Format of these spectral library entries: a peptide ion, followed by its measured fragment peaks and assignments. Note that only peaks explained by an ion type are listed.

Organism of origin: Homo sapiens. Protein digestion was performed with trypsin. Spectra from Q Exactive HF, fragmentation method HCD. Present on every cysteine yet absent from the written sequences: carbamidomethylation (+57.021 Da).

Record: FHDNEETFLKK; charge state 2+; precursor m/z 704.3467
120.081: 28 = imm(F);
129.102: 100 = y1-18;
130.086: 30 = y1-17;
147.113: 32 = y1;
257.139: 15 = a2;
257.197: 8 = y2-18;
275.208: 24 = y2;
285.134: 47 = b2;
388.292: 8 = y3;
400.161: 10 = b3;
630.814: 27 = y10^2+;
636.408: 7 = y5;
873.336: 8 = b7;
1008.536: 8 = y8;
1020.404: 6 = b8;
1123.562: 22 = y9
Chance of being right: 99%

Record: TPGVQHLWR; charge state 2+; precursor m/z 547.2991
155.082: 19 = int(PG);
171.113: 32 = a2;
175.119: 38 = y1;
199.108: 17 = b2;
238.119: 9 = b3-18;
254.150: 11 = int(PGV);
256.129: 17 = b3;
361.198: 30 = y2;
382.209: 7 = int(PGVQ);
419.738: 7 = y6^2+;
439.732: 6 = y7-17^2+;
448.249: 22 = y7^2+;
474.283: 21 = y3;
496.775: 100 = y8^2+;
538.294: 13 = prec-18^2+;
611.341: 43 = y4;
722.367: 6 = y5-17;
739.400: 50 = y5;
838.469: 15 = y6;
895.489: 61 = y7;
992.543: 8 = y8
Chance of being right: 99%